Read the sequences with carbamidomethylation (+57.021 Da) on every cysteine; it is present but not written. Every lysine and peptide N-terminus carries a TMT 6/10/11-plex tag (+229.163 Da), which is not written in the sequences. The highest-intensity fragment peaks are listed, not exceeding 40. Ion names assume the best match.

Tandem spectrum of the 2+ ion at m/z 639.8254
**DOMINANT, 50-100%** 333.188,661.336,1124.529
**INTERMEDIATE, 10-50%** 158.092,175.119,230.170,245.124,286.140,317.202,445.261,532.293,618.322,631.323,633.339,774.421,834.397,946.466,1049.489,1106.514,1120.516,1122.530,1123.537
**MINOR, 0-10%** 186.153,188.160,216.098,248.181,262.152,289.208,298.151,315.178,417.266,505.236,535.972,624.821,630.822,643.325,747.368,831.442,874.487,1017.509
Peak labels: 175.12 -> y1, 262.15 -> y2, 333.19 -> y3, 505.24 -> y5, 618.32 -> y6, 661.34 -> b3, 774.42 -> b4, 831.44 -> b5, 946.47 -> b6, 1017.51 -> b7, 158.09 -> y1-NH3, 245.12 -> y2-NH3, 315.18 -> y3-H2O, 216.10 -> y4-NH3++, 643.33 -> b3-H2O, 633.34 -> a3, 630.82 -> precursor-H2O++, 631.32 -> precursor-NH3++, 286.14 -> internal-DIG, 230.17 -> intact tag
Likeliest peptide: RCDIGDASR - 0.99
Formula: C47[13C]4H88N17[15N]O18S | Precursor mass error: +1.0 ppm | Explained intensity: 67% | Backbone bonds with an ion: 6 of 8 | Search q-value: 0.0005 | Source protein: Terminal uridylyltransferase 4 (TUT4, Q5TAX3) | Position in protein: 1108-1116 | Taxon: Homo sapiens | Precursor neutral mass: 1277.636 Da | Residues whose order the peaks leave open: R1-D3

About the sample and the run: Species of origin: Homo sapiens. Experimental condition: material: lung tissue; clinical group: never-smoker lung adenocarcinoma without EGFR or ALK alteration; extract: tryptic peptides, high-pH reversed-phase fraction, global proteome; fraction: 6. Protease: trypsin. Fragmentation by HCD; spectra measured on Q Exactive.